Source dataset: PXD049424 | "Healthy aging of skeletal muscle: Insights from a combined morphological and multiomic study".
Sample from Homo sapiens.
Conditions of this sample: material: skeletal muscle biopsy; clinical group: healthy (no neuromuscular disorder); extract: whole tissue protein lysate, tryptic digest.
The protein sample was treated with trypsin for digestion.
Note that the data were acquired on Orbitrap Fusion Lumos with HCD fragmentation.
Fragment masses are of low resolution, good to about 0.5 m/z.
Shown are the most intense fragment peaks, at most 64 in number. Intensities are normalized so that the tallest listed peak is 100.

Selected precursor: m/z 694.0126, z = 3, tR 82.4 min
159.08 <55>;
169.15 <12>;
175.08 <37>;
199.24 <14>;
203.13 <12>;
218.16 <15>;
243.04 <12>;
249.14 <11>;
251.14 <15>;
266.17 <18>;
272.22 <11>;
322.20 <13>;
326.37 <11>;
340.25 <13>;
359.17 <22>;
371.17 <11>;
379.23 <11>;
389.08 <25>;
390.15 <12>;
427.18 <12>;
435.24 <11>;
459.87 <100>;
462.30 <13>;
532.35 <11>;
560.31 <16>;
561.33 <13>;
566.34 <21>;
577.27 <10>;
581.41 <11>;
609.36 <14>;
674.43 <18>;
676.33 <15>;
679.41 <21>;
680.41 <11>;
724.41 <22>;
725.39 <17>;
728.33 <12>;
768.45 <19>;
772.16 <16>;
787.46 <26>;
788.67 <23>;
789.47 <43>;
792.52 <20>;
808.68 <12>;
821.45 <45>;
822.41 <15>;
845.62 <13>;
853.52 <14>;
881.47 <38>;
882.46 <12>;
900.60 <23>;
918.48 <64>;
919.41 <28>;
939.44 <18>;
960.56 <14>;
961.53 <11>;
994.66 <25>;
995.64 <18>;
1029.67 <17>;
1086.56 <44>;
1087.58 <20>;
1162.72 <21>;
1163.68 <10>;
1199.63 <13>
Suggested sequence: DSPFIAHILPAPPDCFPDK
Estimated confidence: 0.99
Formula: C97H142N22O27S
Theoretical neutral mass: 2079.0135 Da
Share of listed intensity explained: 50%
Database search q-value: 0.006
Source protein: Filamin-C (FLNC, Q14315)
Residues: 651-669
Organism: Homo sapiens
Order not fixed by the main ion series: D1-S2, P3-I5, A6-H7, P10-A11, C15-F16, P17-K19
Assignments: 459.87 (y8++), 918.48 (y8), 821.45 (y7), 1086.56 (y10), 881.47 (b8), 175.08 (a2), 919.41 (y8 M+1), 994.66 (b9), 359.17 (y3), 724.41 (y6), 1162.72 (b11), 1087.58 (y10 M+1), 768.45 (b7), 995.64 (b9 M+1), 939.44 (y17++), 560.31 (b5), 822.41 (y7 M+1), 853.52 (a8), 609.36 (y5), 1199.63 (y11), 203.13 (b2), 882.46 (b8 M+1), 272.22 (a3), 532.35 (a5), 1163.68 (b11 M+1)